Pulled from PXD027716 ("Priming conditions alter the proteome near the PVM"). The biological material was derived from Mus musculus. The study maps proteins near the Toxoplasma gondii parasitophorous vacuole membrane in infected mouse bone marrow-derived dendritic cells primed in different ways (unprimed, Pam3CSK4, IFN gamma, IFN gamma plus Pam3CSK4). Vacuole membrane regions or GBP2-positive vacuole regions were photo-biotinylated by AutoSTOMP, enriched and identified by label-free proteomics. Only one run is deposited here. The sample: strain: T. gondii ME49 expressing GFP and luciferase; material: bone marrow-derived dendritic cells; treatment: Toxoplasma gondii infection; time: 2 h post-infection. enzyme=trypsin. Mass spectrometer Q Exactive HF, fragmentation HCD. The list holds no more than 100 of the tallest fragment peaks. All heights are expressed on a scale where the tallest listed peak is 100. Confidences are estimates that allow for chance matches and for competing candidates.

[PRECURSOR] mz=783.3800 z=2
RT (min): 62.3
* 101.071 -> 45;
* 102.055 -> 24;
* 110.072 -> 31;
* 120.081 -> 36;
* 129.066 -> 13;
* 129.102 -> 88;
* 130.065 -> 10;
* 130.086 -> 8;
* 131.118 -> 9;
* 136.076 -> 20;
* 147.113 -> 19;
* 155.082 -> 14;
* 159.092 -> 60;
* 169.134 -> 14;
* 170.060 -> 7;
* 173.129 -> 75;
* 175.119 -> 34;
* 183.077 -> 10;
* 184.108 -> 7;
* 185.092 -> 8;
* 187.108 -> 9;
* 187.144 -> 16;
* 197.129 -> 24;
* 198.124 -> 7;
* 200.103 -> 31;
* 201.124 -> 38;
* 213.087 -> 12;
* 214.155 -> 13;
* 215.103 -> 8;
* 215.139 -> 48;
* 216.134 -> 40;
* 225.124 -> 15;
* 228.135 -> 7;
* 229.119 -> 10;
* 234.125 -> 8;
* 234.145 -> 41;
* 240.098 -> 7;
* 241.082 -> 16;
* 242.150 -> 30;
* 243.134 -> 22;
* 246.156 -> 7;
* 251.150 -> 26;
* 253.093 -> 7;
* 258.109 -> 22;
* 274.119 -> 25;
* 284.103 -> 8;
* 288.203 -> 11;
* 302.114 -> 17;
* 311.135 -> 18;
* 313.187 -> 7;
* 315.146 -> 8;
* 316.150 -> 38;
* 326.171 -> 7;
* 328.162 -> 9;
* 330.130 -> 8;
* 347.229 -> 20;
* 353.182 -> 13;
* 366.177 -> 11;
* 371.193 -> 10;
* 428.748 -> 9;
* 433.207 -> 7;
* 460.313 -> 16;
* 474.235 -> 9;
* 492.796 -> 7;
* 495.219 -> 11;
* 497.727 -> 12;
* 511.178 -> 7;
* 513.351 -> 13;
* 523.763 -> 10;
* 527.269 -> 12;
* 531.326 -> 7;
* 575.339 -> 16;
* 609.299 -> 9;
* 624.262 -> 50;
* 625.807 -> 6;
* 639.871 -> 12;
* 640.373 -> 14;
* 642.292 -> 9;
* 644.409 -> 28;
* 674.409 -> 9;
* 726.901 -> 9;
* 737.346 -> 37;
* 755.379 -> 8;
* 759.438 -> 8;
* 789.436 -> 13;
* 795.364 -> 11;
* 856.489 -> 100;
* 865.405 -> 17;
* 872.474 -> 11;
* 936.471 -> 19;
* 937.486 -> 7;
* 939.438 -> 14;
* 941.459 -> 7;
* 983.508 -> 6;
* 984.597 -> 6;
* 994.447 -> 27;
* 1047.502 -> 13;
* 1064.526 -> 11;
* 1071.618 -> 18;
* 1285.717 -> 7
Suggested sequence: SLDWQM[Oxidation]DVDLLSK
Certainty: near certain, 99%
Runners-up: none
Mods: oxidation on M6
Precursor error: +0.7 ppm
Intensity explained: 33%
Protein's organism: Mus musculus
Precursor neutral mass: 1564.745 Da
Stretches of unproven order: S1-L2
Fragment assignments: 101.071 -> Imm-Q | 129.102 -> y1-H2O+ | 130.086 -> y1-NH3+ | 147.113 -> y1+ | 159.092 -> Imm-W | 173.129 -> a2+ | 201.124 -> b2+ | 216.134 -> y2-H2O+ | 234.145 -> y2+ | 316.150 -> b3+ | 330.130 -> internal DVD | 347.229 -> y3+ | 460.313 -> y4+ | 523.763 -> y9-H2O++ | 575.339 -> y5+ | 625.807 -> y10++ | 674.409 -> y6+ | 789.436 -> y7+ | 872.474 -> y8-CH4SO+ | 936.471 -> y8+ | 1047.502 -> y9-NH3+ | 1064.526 -> y9+
Apparently also in the isolation window: LHDEEIQELQAQIQEQHVQIDVDVSKPDLTAALR (5+, m/z 782.61): 175.119 -> y1+ | 251.150 -> b2+ | 288.203 -> y2+ | 366.177 -> b3+ | 495.219 -> b4+ | 531.326 -> y5+ | 624.262 -> b5+ | 644.409 -> y6+ | 737.346 -> b6+ | 759.438 -> y7+ | 856.489 -> y8+ | 865.405 -> b7+ | 994.447 -> b8+ | 1071.618 -> y10+ | 1285.717 -> y12+